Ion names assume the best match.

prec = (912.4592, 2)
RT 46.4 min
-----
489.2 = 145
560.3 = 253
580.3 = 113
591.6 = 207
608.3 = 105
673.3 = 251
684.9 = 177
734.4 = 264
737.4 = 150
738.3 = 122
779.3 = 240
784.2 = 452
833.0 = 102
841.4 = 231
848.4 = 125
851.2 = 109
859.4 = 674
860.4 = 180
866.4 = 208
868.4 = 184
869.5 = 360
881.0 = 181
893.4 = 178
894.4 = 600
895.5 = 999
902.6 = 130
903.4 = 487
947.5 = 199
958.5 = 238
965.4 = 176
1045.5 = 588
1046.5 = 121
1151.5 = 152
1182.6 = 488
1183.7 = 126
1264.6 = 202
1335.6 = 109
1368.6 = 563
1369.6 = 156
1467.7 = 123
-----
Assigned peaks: y5 489.2 | y6 +A 560.3 | y7 +L 673.3 | y8 +W 859.4 | y9 +V 958.5 | y10 +S 1045.5 | y11 +H 1182.6 | y13 +GE 1368.6 | y13++ 684.9 | y14 +V 1467.7 | y14++ 734.4 | y15++ +V 784.2 | b8 779.3 | b9 +S 866.4 | b10 +V 965.4 | b11 +W 1151.5 | b12 +L 1264.6 | b13 +A 1335.6 | b9-H2O 848.4 | b10-H2O 947.5 | y8-H2O or y16++ 841.4 | parent-H2O++ 903.4 | y8 M+1 860.4 | y10 M+1 1046.5 | y11 M+1 1183.7 | y13 M+1 1369.6
Proposed peptide: AADVVGEHSVWLAGAGER, 99%
Mods: none
Chemical formula: C79H122N24O26
Theoretical neutral mass: 1822.8962 Da
Error: +4.2 ppm
Share of listed intensity explained: 66%
Source protein: 4-hydroxy-tetrahydrodipicolinate reductase (dapB, A0A1E7YNJ9)
Species: Acidithiobacillus caldus
Precursor neutral mass: 1822.904 Da
Order taken from the database: A1-D3, G6-E7, G14-R18

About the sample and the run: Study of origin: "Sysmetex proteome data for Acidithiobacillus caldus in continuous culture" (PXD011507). The sample was obtained from Acidithiobacillus caldus. Reference proteome of the acidophilic sulfur-oxidising bacterium Acidithiobacillus caldus grown axenically in continuous culture, part of a biomining project studying planktonic and biofilm cells of single and mixed acidophile cultures on chalcopyrite. Experimental condition: strain: DSM 8584; genome: GCF_000175575.2; setting: axenic continuous culture, 38 °C; medium: Mackintosh basal salt medium with 5 mM potassium tetrathionate, pH 2.0. The digesting enzyme was trypsin. Recorded with CID fragmentation (instrument: LTQ Orbitrap Elite). Expect fragment mass errors of up to 0.5 m/z.